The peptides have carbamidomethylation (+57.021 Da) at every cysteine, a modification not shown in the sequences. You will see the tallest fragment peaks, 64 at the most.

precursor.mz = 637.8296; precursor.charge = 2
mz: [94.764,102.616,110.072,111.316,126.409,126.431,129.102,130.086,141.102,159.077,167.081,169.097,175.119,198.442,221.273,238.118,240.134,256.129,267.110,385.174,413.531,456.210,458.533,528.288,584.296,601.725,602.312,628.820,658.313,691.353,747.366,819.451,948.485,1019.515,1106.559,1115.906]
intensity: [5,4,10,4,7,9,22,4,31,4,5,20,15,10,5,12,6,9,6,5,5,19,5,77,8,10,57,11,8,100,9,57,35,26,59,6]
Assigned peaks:
691.353,y6
528.288,y5
1106.559,y10
602.312,y11++
819.451,y7
948.485,y8
141.102,a2
1019.515,y9
169.097,b2
456.210,b5
175.119,y1
238.118,b3-H2O
628.820,prec-H2O++
747.366,b7
256.129,b3
584.296,b6
385.174,int. PSAE
159.077,int. SA
Candidate sequences:
1) APSAEKYPNAAR [99%]
Modified residues: none
Formula: C55H87N17O18
Monoisotopic mass: 1273.6415 Da
Explained intensity: 81%
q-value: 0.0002
Protein match: Elongation factor 1-beta (SMACR_07431, A0A8S8ZQ80)
Position in protein: 44-55
Measured neutral mass: 1273.645 Da
Peptide ends: one end was not made by the enzyme

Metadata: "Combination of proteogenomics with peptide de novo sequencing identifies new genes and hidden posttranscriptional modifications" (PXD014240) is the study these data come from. Sample: Sordaria macrospora. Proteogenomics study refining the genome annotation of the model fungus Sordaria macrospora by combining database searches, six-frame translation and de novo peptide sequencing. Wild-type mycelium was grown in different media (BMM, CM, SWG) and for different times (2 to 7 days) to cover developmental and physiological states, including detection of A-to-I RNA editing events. Peptides were produced with trypsin as the protease.